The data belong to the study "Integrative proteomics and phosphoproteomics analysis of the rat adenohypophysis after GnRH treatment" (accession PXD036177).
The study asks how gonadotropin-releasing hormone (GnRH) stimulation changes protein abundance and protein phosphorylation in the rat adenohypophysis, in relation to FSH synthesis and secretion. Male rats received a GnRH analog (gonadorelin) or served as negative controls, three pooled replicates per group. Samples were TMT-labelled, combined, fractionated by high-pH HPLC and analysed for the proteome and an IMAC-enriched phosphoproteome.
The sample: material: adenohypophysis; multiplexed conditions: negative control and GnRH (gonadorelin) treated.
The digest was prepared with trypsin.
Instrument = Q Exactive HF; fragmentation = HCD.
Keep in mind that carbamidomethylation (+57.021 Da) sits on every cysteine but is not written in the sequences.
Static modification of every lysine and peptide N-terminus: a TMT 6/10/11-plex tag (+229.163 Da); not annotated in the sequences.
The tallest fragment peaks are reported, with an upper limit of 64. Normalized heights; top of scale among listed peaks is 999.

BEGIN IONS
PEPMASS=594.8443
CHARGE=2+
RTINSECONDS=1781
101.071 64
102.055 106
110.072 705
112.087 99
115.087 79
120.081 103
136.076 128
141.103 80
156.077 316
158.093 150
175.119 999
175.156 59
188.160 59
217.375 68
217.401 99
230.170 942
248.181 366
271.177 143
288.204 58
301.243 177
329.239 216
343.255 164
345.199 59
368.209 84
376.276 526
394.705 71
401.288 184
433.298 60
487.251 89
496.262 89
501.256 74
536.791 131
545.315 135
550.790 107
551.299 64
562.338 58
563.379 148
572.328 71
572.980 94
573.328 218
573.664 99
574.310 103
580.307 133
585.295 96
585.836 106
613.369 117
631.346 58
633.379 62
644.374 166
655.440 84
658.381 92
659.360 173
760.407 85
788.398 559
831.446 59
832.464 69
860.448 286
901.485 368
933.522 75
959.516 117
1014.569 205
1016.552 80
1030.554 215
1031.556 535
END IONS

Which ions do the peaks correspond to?
immonium E (102.055); immonium R-NH3 (112.087); y1-NH3 (158.093); y1 (175.119); intact tag (230.170); y2-NH3 (271.177); y2 (288.204); a1 (301.243); b1 (329.239); y3 (401.288); b3 (545.315); parent-H2O²⁺ (585.836); y5 (644.374); b4 (659.360); a5 (760.407); b5 (788.398); y7 (860.448); b6 (901.485); b7 (1014.569)

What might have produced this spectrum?
- VSENELLR [99%]

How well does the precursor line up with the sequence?
Theoretical m/z = 594.8429, thus error = +2.3 ppm.

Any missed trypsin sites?
There are none.

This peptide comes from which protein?
Thyroid hormone receptor interactor 11 (Trip11, A0A8I5ZKA2), residues 1394 to 1401; it is shared, with other genes numbering 1.